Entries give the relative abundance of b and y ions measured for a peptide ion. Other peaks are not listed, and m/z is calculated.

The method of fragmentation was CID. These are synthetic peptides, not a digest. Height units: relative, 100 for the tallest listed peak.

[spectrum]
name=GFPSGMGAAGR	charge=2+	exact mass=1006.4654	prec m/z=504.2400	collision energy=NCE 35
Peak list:
(175.1190, 1) y1
(205.0972, 1) b2
(216.1217, 1) y5++
(232.1404, 1) y2
(302.1499, 1) b3
(303.1775, 1) y3
(310.1527, 1) y7++
(353.6687, 1) y8++
(374.2146, 1) y4
(389.1819, 1) b4
(402.1951, 100) y9++
(431.2361, 3) y5
(446.2034, 1) b5
(562.2766, 1) y6
(577.2439, 2) b6
(619.2980, 2) y7
(634.2654, 1) b7
(705.3025, 1) b8
(706.3301, 2) y8
(776.3396, 1) b9
(803.3829, 8) y9
(833.3610, 1) b10

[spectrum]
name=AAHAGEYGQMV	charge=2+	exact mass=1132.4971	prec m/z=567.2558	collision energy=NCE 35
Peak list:
(249.1267, 13) y2
(269.1244, 1) b6++
(280.1404, 1) b3
(351.1775, 2) b4
(377.1853, 1) y3
(379.1668, 1) b8++
(408.1990, 2) b5
(434.2068, 4) y4
(443.1961, 9) b9++
(496.2187, 1) y9++
(508.7164, 100) b10++
(537.2416, 8) b6
(597.2701, 5) y5
(700.3049, 8) b7
(726.3127, 1) y6
(757.3264, 3) b8
(783.3342, 1) y7
(854.3713, 2) y8
(885.3849, 44) b9
(991.4302, 1) y9
(1016.4254, 8) b10

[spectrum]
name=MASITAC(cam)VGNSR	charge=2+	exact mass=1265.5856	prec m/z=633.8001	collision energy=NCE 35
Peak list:
(203.0849, 2) b2
(262.1510, 14) y2
(290.1169, 18) b3
(376.1939, 21) y3
(382.1794, 1) y7++
(403.2010, 11) b4
(432.7032, 8) y8++
(433.2154, 57) y4
(489.2453, 14) y9++
(504.2487, 18) b5
(532.2838, 55) y5
(532.7613, 55) y10++
(568.2798, 15) y11++
(575.2858, 10) b6
(692.3145, 51) y6
(735.3164, 5) b7
(763.3516, 57) y7
(834.3848, 11) b8
(864.3992, 100) y8
(891.4063, 9) b9
(977.4833, 51) y9
(1005.4492, 10) b10
(1064.5153, 21) y10
(1092.4812, 4) b11
(1135.5525, 3) y11

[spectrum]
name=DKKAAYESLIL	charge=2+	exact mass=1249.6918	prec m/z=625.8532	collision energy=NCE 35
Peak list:
(244.1292, 2) b2
(245.1860, 19) y2
(339.1845, 1) b6++
(358.2700, 2) y3
(372.2242, 4) b3
(403.7058, 1) b7++
(443.2613, 8) b4
(445.3021, 3) y4
(447.2218, 2) b8++
(503.7638, 31) b9++
(504.2922, 31) y9++
(514.2984, 12) b5
(560.3058, 100) b10++
(568.3397, 27) y10++
(574.3447, 5) y5
(677.3617, 21) b6
(737.4080, 6) y6
(806.4043, 19) b7
(808.4451, 2) y7
(879.4822, 2) y8
(893.4363, 5) b8
(1006.5204, 44) b9
(1007.5771, 25) y9
(1119.6045, 4) b10
(1135.6721, 1) y10

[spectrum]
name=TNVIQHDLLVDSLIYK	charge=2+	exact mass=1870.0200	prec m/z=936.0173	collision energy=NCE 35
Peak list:
(310.1761, 9) y2
(315.1663, 15) b3
(423.2602, 15) y3
(428.2504, 15) b4
(536.3442, 3) y4
(556.3090, 10) b5
(567.3193, 6) b10++
(623.3763, 35) y5
(668.3488, 8) b12++
(693.3679, 32) b6
(722.3958, 13) y12++
(738.4033, 57) y6
(778.9377, 62) y13++
(781.4329, 9) b14++
(808.3948, 61) b7
(828.4720, 29) y14++
(837.4716, 39) y7
(862.9645, 29) b15++
(885.4935, 16) y15++
(921.4789, 100) b8
(950.5557, 10) y8
(1034.5629, 26) b9
(1063.6398, 26) y9
(1133.6313, 32) b10
(1178.6667, 37) y10
(1248.6583, 25) b11
(1315.7256, 52) y11
(1335.6903, 10) b12
(1443.7842, 16) y12
(1448.7744, 8) b13
(1556.8683, 2) y13
(1561.8584, 25) b14
(1724.9218, 4) b15

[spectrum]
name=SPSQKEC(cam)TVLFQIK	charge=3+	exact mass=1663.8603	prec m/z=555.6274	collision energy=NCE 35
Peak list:
(185.0921, 12) b2
(194.6314, 1) y3++
(260.1969, 3) y2
(268.1656, 1) y4++
(272.1241, 3) b3
(324.7076, 7) y5++
(329.1638, 2) b6++
(374.2418, 4) y6++
(388.2554, 5) y3
(400.1827, 7) b4
(409.1791, 8) b7++
(424.7657, 3) y7++
(459.7029, 8) b8++
(504.7810, 3) y8++
(509.2371, 29) b9++
(528.2776, 11) b5
(535.3239, 55) y4
(565.7792, 6) b10++
(569.3022, 1) y9++
(633.3497, 14) y10++
(639.3134, 6) b11++
(648.4079, 92) y5
(657.3203, 6) b6
(697.3790, 13) y11++
(703.3427, 6) b12++
(740.8951, 100) y12++
(747.4763, 21) y6
(759.8847, 3) b13++
(789.4214, 5) y13++
(817.3509, 4) b7
(848.5240, 9) y7
(918.3986, 7) b8
(1008.5547, 2) y8
(1017.4670, 5) b9
(1130.5510, 1) b10
(1137.5973, 1) y9
(1265.6923, 1) y10
(1277.6195, 1) b11

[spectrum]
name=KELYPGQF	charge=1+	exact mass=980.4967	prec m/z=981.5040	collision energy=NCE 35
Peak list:
(294.1448, 2) y2
(351.1663, 3) y3
(371.2289, 1) b3
(448.2191, 100) y4
(534.2922, 81) b4
(611.2824, 42) y5
(631.3450, 3) b5
(688.3665, 10) b6
(724.3665, 3) y6
(816.4250, 54) b7
(853.4091, 4) y7